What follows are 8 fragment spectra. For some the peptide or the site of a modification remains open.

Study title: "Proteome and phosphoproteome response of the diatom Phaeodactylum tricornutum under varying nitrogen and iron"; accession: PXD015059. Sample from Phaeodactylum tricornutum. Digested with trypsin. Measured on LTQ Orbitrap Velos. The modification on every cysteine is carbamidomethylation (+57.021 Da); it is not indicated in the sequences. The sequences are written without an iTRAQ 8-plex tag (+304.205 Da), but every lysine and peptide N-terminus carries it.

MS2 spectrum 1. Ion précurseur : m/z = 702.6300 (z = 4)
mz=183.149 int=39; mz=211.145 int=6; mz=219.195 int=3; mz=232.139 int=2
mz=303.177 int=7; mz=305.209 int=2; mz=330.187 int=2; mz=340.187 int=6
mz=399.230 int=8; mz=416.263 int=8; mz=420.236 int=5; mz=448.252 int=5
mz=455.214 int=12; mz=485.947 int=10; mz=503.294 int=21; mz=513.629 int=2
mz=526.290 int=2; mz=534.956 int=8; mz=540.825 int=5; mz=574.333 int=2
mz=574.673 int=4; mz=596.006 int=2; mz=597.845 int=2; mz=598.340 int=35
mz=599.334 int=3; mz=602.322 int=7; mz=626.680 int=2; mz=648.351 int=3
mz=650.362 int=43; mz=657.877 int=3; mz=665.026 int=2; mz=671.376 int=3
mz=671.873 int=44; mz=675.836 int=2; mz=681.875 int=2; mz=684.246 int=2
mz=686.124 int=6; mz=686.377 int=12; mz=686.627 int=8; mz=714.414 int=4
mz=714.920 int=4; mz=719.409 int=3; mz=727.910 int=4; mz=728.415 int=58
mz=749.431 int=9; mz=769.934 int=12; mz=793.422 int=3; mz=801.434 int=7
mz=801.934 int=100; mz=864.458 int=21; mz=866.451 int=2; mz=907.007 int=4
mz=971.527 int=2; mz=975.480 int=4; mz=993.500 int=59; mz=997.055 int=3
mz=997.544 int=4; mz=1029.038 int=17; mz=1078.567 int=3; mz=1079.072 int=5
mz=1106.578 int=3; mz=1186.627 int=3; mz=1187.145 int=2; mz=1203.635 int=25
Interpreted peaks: 232.14: y2+ +GR; 303.18: y3+ +A; 416.26: y4+ +I; 503.29: y5+ +S; 650.36: y6+ +F; 749.43: y7+ +V; 864.46: y8+ +D; 993.50: y9+ +E; 1106.58: y10+ +I; 1203.64: y11+ +P; 602.32: y11++; 675.84: y12++ +M(ox); 420.24: b1+ +D; 648.35: b3+ +LD; 540.83: b4++ +K; 598.34: b5++ +D; 671.87: b6++ +F; 728.42: b7++ +L; 801.93: b8++ +M(ox); 907.01: b10++ +PI; 971.53: b11++ +E; 1029.04: b12++ +D; 1078.57: b13++ +V; 399.23: y4-NH3+; 975.48: y9-H2O+; 1186.63: y11-NH3+; 719.41: b7-H2O++; 793.42: b8-NH3++; 686.12: precursor-CH4SO++++; 183.15: int(PI-CO); 211.15: int(PI); 340.19: int(PIE); 455.21: int(PIED); 686.38: precursor-CH4SO++++ iso1; 686.63: precursor-CH4SO++++ iso2; 1079.07: b13++ iso1
Potential peptides: {"DLDKDFLM(ox)PIEDVFSIAGR selected as M+2": "99%"}

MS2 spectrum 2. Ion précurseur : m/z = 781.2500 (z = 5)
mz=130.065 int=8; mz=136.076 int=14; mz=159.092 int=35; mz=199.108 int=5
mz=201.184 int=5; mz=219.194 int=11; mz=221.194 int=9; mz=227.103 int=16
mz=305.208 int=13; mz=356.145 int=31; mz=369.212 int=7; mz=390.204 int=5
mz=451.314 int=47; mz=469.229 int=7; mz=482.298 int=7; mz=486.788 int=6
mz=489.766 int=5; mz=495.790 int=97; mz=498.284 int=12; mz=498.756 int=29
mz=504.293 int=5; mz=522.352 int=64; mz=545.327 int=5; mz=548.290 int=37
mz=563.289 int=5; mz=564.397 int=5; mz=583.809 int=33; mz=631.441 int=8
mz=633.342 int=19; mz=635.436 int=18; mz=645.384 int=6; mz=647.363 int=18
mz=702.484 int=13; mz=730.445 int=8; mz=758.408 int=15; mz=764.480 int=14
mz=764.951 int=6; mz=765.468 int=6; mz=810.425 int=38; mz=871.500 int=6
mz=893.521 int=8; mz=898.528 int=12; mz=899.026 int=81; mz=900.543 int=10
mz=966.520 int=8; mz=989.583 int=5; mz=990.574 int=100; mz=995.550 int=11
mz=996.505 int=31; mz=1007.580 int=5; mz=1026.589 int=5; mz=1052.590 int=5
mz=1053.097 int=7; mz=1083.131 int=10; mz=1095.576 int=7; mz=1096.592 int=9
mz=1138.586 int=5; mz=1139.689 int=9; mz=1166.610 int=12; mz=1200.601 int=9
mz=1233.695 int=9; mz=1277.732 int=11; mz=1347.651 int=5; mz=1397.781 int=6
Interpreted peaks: 451.31: y1+ +K; 522.35: y2+ +A; 635.44: y3+ +I; 764.48: y4+ +E; 893.52: y5+ +E; 990.57: y6+ +P; 495.79: y6++; 545.33: y7++ +V; 1233.70: y9+ +GS; 1052.59: y17++; 647.36: b4+; 810.43: b5+ +Y; 996.51: b6+ +W; 1095.58: b7+ +V; 1166.61: b8+ +A; 899.03: b11++ +VVK; 1026.59: b14++ +PGT; 1083.13: b15++ +I; 1277.73: b18++ +IFE; 486.79: y6-H2O++; 995.55: y16-NH3++; 1397.78: b21-NH3++; 199.11: int(PE-CO); 227.10: int(PE); 356.15: int(PEE); 369.21: int(PGTI); 390.20: int(IFE); 469.23: int(PEEI); 482.30: int(PGTII); 631.44: int(VVK); 136.08: imm(Y); 159.09: imm(W); 1053.10: y17++ iso1
Potential peptides: {"GAVDYWVAVVKPGTIIFEIGSVPEEIAK selected as M+2": "99%"}

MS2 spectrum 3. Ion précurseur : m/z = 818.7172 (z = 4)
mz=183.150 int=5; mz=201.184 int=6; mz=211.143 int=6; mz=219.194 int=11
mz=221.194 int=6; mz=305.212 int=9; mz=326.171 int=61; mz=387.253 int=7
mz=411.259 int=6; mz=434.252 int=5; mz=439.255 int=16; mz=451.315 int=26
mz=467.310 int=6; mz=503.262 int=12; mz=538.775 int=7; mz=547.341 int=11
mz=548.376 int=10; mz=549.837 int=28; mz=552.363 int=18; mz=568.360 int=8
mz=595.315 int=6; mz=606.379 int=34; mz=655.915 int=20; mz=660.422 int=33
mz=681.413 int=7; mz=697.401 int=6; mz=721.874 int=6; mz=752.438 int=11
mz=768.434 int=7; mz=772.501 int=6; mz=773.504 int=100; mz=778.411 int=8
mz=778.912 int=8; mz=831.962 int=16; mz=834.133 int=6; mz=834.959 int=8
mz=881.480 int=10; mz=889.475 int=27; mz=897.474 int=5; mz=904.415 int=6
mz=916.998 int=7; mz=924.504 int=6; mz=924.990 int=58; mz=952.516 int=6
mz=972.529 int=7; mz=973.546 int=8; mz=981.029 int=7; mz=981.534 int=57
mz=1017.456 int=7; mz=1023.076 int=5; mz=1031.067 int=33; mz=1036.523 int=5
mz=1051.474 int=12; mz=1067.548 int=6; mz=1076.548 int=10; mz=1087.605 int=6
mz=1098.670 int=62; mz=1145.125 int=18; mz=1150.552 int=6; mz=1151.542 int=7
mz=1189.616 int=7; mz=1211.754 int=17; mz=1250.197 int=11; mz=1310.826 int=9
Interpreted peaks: 451.32: y1+ +K; 552.36: y2+ +T; 681.41: y3+ +E; 752.44: y4+ +A; 881.48: y5+ +E; 952.52: y6+ +A; 1067.55: y7+ +D; 917.00: y11++; 973.55: y12++ +I; 1031.07: y13++ +D; 1087.61: y14++ +I; 1145.13: y15++ +D; 1250.20: y17++ +PI; 434.25: b1+ +E; 547.34: b2+ +I; 660.42: b3+ +L; 773.50: b4+ +L; 1098.67: b7+ +PID; 1211.75: b8+ +I; 183.15: int(LP-CO); 211.14: int(LP); 326.17: int(PID); 439.26: int(LPID); 305.21: intact tag
Potential peptides: {"EILLPIDIDIADKFDAEAETK": "75%"}

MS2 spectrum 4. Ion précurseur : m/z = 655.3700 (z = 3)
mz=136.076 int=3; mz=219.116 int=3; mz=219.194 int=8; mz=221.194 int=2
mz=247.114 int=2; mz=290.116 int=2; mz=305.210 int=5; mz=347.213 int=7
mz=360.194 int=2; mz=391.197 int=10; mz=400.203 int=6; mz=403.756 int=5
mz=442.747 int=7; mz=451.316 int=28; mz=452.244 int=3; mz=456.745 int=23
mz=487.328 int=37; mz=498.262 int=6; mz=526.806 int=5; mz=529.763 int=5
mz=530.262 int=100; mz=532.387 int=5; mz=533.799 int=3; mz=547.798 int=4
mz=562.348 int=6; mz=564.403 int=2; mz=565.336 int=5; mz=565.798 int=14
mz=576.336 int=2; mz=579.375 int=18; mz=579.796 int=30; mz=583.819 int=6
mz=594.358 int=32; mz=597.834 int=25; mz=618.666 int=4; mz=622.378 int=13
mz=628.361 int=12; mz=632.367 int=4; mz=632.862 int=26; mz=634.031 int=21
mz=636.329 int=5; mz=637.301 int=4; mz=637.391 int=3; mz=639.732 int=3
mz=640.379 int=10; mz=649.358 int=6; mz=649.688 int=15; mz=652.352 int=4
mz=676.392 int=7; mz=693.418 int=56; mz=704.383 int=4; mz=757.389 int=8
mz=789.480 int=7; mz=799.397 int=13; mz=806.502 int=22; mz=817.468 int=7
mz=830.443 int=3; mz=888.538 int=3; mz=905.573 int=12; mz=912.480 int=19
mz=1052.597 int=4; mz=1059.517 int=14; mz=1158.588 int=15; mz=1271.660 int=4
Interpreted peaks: 451.32: y1+ +K; 579.38: y2+ +Q; 693.42: y3+ +N; 347.21: y3++; 806.50: y4+ +L; 403.76: y4++; 905.57: y5+ +V; 1052.60: y6+ +M(ox); 526.81: y6++; 799.40: b4+; 912.48: b5+ +I; 1059.52: b6+ +M(ox); 1158.59: b7+ +V; 1271.66: b8+ +L; 562.35: y2-NH3+; 676.39: y3-NH3+; 789.48: y4-NH3+; 888.54: y5-NH3+; 634.03: precursor-CH4SO+++; 649.36: precursor-H2O+++; 649.69: precursor-NH3+++; 360.19: int(IM(ox)V); 305.21: intact tag
Potential peptides: {"M(diox)ISMIM(ox)VLNQK": "70%", "MISM(diox)IM(ox)VLNQK": "20%"}
Too few site-determining ions to place the modification firmly.

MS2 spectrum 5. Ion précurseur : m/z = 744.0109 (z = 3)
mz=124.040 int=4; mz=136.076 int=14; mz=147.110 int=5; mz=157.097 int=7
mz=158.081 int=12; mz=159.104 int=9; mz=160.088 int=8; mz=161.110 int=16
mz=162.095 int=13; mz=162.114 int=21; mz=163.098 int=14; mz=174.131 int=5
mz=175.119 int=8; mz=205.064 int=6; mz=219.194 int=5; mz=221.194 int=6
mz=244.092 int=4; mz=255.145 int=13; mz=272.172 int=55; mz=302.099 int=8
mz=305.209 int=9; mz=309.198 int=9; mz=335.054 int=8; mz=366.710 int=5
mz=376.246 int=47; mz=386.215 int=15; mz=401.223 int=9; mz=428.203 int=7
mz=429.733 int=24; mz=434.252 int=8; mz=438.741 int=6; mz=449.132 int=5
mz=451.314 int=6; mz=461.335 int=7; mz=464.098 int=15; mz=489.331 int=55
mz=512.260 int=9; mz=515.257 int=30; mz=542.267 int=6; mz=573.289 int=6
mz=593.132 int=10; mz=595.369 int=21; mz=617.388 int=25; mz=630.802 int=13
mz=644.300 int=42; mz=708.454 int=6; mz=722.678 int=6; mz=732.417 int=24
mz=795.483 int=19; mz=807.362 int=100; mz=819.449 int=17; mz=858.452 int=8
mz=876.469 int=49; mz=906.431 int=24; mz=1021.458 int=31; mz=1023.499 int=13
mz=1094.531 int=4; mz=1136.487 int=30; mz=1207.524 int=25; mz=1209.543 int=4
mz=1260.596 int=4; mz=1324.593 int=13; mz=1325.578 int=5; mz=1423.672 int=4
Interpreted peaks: 175.12: y1+ +R; 272.17: y2+ +P; 386.22: y3+ +N; 515.26: y4+ +E; 644.30: y5+ +Q(deam); 807.36: y6+ +Y; 906.43: y7+ +V; 1021.46: y8+ +D; 1136.49: y9+ +D; 1207.52: y10+ +A; 376.25: b1+ +A; 489.33: b2+ +I; 617.39: b3+ +Q; 732.42: b4+ +D; 819.45: b5+ +S; 876.47: b6+ +G; 1023.50: b7+ +M(ox); 1094.53: b8+ +A; 1324.59: b10+ +DD; 1423.67: b11+ +V; 255.15: y2-NH3+; 858.45: b6-H2O+; 1260.60: b10-CH4SO+; 461.34: a2+; 722.68: precursor-CH4SO+++; 205.06: int(GM(ox)); 244.09: int(QD); 302.10: int(ADD); 449.13: int(M(ox)ADD); 136.08: imm(Y)
Potential peptides: {"AIQDSGM(ox)ADDVYQ(deam)ENPR": "99%"}

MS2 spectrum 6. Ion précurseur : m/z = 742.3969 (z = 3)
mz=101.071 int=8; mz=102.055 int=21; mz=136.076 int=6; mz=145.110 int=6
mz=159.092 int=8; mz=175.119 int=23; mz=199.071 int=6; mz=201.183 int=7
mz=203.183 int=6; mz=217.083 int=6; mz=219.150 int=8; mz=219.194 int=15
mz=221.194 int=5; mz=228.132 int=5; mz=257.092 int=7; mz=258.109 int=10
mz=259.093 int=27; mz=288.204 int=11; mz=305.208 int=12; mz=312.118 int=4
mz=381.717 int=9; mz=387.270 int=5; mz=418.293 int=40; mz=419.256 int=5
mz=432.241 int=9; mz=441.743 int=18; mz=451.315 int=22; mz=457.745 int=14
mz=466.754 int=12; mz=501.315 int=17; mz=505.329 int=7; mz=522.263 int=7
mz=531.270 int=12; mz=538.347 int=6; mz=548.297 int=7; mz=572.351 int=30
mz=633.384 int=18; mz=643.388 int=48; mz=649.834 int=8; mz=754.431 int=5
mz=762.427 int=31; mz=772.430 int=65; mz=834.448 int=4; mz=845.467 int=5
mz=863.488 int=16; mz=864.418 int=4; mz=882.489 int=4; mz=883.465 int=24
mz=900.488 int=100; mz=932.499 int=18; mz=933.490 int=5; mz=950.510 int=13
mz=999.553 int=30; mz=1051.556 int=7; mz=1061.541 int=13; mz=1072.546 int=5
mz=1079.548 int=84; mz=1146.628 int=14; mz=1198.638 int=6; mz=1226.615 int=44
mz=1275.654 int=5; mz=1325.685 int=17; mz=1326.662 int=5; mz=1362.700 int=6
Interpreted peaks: 175.12: y1+ +R; 288.20: y2+ +L; 387.27: y3+ +V; 501.32: y4+ +N; 572.35: y5+ +A; 643.39: y6+ +A; 772.43: y7+ +E; 900.49: y8+ +Q; 999.55: y9+ +V; 1146.63: y10+ +F; 1275.65: y11+ +E; 1362.70: y12+ +S; 418.29: b1+ +I; 505.33: b2+ +S; 633.38: b3+ +Q; 762.43: b4+ +Q(deam); 863.49: b5+ +T; 950.51: b6+ +S; 1079.55: b7+ +E; 1226.62: b8+ +F; 1325.69: b9+ +V; 754.43: y7-H2O+; 882.49: y8-H2O+; 883.47: y8-NH3+; 441.74: y8-H2O++; 845.47: b5-H2O+; 932.50: b6-H2O+; 933.49: b6-NH3+; 1061.54: b7-H2O+; 1051.56: a7+; 199.07: int(SE-H2O); 217.08: int(SE); 228.13: int(VQ); 258.11: int(QQ(deam)); 101.07: imm(Q); 102.06: imm(E)
Potential peptides: {"ISQQ(deam)TSEFVQEAANVLR": "95%"}

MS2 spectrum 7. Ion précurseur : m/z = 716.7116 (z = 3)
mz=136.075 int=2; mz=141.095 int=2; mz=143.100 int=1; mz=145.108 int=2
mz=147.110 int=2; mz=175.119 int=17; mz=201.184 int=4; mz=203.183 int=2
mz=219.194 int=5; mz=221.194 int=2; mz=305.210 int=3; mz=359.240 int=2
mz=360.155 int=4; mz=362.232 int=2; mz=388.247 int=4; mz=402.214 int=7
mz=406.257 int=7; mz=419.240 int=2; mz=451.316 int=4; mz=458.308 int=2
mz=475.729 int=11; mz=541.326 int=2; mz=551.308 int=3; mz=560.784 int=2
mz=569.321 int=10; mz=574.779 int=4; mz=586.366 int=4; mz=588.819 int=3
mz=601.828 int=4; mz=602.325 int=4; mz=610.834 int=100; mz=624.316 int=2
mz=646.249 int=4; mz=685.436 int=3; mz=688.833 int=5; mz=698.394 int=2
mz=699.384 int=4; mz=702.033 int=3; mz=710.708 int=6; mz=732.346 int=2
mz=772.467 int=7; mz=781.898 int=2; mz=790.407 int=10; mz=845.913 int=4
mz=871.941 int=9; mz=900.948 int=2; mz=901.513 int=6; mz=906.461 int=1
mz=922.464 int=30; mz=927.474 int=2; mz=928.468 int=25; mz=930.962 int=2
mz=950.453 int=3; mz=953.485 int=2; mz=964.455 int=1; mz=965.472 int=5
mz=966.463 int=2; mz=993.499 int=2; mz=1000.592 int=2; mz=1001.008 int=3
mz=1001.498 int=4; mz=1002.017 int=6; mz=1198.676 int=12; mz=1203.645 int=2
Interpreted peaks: 175.12: y1+ +R; 359.24: y3+ +AL; 458.31: y4+ +V; 586.37: y5+ +Q; 685.44: y6+ +V; 772.47: y7+ +S; 901.51: y8+ +E; 1198.68: y11+ +PTV; 790.41: y14++ +PFD(na); 871.94: y15++ +Y; 406.26: b1+ +T; 569.32: b2+ +Y; 950.45: b5+ +PFD(na); 781.90: y14-NH3++; 541.33: a2+; 922.46: a5+; 710.71: precursor-H2O+++; 136.08: imm(Y); 305.21: intact tag
Potential peptides: {"TYPFDPTVESVQVALR + a sodium ion in place of a proton (+21.982 Da) (site open)": "90%"}

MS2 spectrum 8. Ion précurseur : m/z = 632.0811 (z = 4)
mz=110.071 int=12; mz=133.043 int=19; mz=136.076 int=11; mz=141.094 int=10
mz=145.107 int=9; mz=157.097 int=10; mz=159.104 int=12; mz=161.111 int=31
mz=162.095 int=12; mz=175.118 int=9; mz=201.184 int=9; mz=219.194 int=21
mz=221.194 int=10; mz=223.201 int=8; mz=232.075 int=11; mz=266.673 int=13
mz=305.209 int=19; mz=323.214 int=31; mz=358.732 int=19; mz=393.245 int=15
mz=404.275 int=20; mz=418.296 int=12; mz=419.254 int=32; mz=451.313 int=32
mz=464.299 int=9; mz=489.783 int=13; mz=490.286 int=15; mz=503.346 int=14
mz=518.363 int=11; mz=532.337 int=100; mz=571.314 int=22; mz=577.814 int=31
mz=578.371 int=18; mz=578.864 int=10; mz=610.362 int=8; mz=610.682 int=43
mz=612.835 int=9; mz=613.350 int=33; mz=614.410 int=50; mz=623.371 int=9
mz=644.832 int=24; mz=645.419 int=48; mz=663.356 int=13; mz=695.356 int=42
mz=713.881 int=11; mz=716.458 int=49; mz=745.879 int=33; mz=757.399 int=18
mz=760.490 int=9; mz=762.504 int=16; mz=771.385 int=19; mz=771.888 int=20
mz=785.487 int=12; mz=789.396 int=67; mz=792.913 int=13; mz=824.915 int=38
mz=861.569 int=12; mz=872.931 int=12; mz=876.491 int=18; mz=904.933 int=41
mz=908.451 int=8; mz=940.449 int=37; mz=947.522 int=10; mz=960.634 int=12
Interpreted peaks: 451.31: y1+ +K; 489.78: y6++; 571.31: y7++ +Y; 644.83: y8++ +M(ox); 695.36: y9++ +T; 745.88: y10++ +T; 789.40: y11++ +S; 824.92: y12++ +A; 904.93: y13++ +C; 940.45: y14++ +A; 419.25: b1+ +N; 532.34: b2+ +L; 645.42: b3+ +L; 716.46: b4+ +A; 876.49: b5+ +C; 947.52: b6+ +A; 612.84: y8-CH4SO++; 663.36: y9-CH4SO++; 713.88: y10-CH4SO++; 757.40: y11-CH4SO++; 792.91: y12-CH4SO++; 872.93: y13-CH4SO++; 908.45: y14-CH4SO++; 232.08: int(AC); 133.04: imm(C(cam)); 136.08: imm(Y); 305.21: intact tag; 490.29: y6++ iso1
Potential peptides: {"NLLACASTTM(ox)YGAENRK selected as M+1": "99%"}